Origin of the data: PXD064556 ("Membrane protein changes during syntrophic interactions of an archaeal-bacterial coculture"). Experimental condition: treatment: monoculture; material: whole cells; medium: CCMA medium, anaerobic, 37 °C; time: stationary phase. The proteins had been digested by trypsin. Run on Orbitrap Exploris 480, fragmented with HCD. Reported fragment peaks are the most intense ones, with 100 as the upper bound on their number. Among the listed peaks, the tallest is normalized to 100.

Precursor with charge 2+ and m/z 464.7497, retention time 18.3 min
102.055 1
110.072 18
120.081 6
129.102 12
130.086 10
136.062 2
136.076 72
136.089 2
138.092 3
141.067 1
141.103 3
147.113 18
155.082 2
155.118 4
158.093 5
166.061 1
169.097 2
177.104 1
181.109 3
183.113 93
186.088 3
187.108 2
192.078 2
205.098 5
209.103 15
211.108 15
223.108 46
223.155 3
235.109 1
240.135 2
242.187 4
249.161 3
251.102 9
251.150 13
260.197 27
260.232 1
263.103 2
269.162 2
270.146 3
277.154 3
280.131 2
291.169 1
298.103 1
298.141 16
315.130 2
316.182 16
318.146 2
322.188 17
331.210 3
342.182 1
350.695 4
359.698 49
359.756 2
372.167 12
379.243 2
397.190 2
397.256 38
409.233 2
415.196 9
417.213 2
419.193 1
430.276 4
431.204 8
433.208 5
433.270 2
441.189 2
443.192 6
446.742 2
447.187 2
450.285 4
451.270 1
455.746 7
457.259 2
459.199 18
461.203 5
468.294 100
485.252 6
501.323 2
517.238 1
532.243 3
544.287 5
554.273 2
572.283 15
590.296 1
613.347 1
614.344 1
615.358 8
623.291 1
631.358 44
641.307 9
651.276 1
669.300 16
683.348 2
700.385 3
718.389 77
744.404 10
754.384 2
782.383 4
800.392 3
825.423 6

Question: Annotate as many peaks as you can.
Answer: 147.113 -> y1 +K; 260.197 -> y2 +L; 397.256 -> y3 +H; 468.294 -> y4 +A; 631.358 -> y5 +Y; 316.182 -> y5++; 718.389 -> y6 +S; 359.698 -> y6++; 409.233 -> y7++ +V; 211.108 -> b2 +(-17.03)-QV; 298.141 -> b3 +S; 461.203 -> b4 +Y; 532.243 -> b5 +A; 669.300 -> b6 +H; 782.383 -> b7 +L; 129.102 -> y1-H2O; 130.086 -> y1-NH3; 242.187 -> y2-H2O; 379.243 -> y3-H2O; 450.285 -> y4-H2O; 451.270 -> y4-NH3; 700.385 -> y6-H2O; 350.695 -> y6-H2O++; 280.131 -> b3-H2O; 443.192 -> b4-H2O; 183.113 -> a2; 270.146 -> a3; 433.208 -> a4; 641.307 -> a6; 754.384 -> a7; 455.746 -> precursor-H2O++; 169.097 -> internal VS-H2O; 181.109 -> internal AH-CO; 187.108 -> internal VS; 209.103 -> internal AH; 223.108 -> internal SY-CO; 223.155 -> internal HL-CO; 235.109 -> internal YA; 251.102 -> internal SY; 251.150 -> internal HL; 322.188 -> internal AHL; 372.167 -> internal YAH; 459.199 -> internal SYAH; 485.252 -> internal YAHL; 110.072 -> H immonium; 136.076 -> Y immonium

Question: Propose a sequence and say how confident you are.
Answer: (-17.03)-QVSYAHLK
How sure: 0.99

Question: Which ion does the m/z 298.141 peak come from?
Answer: That peak, m/z 298.141, is b3: the first 3 residues (QVS), charge 1+.

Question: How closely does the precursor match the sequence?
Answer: Calculated m/z 464.7480 implies an error of +3.7 ppm.